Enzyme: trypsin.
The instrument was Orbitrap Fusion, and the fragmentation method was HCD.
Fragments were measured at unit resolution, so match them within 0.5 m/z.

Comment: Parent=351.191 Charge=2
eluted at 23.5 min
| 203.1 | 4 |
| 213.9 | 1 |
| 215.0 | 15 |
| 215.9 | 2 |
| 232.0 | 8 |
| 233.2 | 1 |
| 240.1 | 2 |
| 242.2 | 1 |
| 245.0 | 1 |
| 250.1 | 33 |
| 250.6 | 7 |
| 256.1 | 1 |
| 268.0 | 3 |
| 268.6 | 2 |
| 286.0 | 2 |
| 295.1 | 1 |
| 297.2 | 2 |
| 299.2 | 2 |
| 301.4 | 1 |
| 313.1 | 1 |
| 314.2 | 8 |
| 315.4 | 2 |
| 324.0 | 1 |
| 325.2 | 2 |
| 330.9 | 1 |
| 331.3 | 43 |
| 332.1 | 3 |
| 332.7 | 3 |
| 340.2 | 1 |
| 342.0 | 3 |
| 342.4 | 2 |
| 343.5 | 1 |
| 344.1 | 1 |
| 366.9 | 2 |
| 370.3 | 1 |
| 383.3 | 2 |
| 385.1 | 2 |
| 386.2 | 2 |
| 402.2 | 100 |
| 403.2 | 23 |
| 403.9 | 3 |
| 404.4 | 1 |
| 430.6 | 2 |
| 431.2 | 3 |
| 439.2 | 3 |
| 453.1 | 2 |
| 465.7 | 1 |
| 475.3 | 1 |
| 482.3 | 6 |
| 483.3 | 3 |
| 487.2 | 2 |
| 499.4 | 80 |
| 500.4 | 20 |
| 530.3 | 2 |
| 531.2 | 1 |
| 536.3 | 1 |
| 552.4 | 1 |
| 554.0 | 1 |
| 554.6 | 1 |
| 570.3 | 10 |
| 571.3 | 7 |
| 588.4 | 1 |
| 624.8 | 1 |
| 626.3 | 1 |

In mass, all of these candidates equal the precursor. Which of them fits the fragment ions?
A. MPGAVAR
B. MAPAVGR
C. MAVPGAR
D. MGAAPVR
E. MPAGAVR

B, namely MAPAVGR.

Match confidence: 0.99
What each peak is: b2 (203.1), y2-NH3 (215.0), y2 (232.0), y5 2+ (250.1), y3-NH3 (314.2), y3 (331.3), y4 (402.2), y4 isotope (403.2), y5-NH3 (482.3), y5-NH3 isotope (483.3), y5 (499.4), y5 isotope (500.4), y6 (570.3)